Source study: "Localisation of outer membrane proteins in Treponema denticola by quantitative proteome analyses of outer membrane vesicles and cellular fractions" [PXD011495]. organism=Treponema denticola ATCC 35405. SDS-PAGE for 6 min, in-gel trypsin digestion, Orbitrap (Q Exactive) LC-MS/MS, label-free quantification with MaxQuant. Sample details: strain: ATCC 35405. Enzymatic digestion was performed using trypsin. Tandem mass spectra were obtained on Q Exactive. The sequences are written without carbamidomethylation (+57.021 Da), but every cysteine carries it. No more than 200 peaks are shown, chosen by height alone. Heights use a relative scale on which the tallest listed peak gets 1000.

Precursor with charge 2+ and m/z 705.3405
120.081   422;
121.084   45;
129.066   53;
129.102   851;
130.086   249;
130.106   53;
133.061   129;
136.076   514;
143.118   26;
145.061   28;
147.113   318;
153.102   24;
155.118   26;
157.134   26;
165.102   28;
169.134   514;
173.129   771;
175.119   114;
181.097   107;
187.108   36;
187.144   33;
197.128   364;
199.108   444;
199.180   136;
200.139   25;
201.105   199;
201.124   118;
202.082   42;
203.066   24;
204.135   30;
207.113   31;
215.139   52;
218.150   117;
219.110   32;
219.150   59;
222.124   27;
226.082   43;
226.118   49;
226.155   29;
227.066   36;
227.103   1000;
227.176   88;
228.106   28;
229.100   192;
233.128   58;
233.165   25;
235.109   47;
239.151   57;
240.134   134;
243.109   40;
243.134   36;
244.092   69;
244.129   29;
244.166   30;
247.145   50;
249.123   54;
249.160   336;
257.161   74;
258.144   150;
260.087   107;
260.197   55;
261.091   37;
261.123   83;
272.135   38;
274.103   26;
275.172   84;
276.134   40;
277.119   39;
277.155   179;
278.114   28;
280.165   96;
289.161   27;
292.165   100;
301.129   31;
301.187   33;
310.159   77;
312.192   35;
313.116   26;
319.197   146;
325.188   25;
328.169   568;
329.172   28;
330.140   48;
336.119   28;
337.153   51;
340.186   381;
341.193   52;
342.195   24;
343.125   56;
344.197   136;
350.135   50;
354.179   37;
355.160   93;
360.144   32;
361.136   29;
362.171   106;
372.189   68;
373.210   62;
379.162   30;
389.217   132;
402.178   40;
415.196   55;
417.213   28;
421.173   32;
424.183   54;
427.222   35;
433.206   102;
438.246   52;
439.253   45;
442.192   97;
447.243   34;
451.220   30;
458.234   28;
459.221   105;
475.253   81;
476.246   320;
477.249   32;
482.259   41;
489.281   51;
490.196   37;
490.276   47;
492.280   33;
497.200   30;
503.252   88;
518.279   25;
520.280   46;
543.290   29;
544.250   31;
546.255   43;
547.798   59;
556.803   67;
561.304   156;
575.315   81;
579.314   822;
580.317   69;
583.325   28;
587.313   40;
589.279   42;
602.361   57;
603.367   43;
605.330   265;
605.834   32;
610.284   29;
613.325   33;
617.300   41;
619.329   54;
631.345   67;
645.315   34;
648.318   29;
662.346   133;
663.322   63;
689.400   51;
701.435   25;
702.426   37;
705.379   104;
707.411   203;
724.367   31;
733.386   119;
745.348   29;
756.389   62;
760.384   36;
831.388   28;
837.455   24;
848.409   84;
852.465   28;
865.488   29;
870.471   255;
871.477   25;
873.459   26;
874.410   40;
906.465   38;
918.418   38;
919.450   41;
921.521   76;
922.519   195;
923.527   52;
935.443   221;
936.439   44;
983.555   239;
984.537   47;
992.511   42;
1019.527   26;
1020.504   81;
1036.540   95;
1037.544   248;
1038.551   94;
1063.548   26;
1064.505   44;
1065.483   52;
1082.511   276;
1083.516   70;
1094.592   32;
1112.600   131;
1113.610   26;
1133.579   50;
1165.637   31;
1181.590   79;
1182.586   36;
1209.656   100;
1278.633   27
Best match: MPVFSDASVSNQK
Match probability: 0.99
Chemical formula: C60H96N16O21S | Calculated mass: 1408.6657 Da | Error: +0.6 ppm | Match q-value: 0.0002 | Source protein: Methyl-accepting chemotaxis protein (TDE_0178, Q73RB3) | Protein positions: 74-86 | Order not shown by the fragments: none
What each peak is:
120.081 Imm-F
121.084 Imm-F isotope
129.102 y1-H2O
130.086 y1-NH3
130.106 y1-H2O isotope
147.113 y1
201.105 a2
229.100 b2
257.161 y2-H2O
258.144 y2-NH3
274.103 SDA internal
275.172 y2
310.159 b3-H2O
328.169 b3
329.172 b3 isotope
330.140 SNQ internal
344.197 PVF internal
350.135 FSD internal
361.136 SDAS internal
372.189 y3-NH3
389.217 y3
421.173 FSDA internal
458.234 y4-H2O
459.221 y4-NH3
476.246 y4
477.249 y4 isotope
546.255 PVFSD internal
575.315 y5
645.315 y6-NH3
662.346 y6
733.386 y7
831.388 y8-NH3
848.409 y8
918.418 y9-NH3
935.443 y9
936.439 y9 isotope
1064.505 y10-H2O
1065.483 y10-NH3
1082.511 y10
1083.516 y10 isotope
1181.590 y11
1182.586 y11 isotope
1278.633 y12
Another precursor seems to contribute: SLPEIYKPYTAK/2 at m/z 705.39, with b2 201.124, y2 218.150, y3 319.197, b4 427.222, y4 482.259, y5 579.314, y6 707.411, y7 870.471, y8 983.555, y9 1112.600, y10 1209.656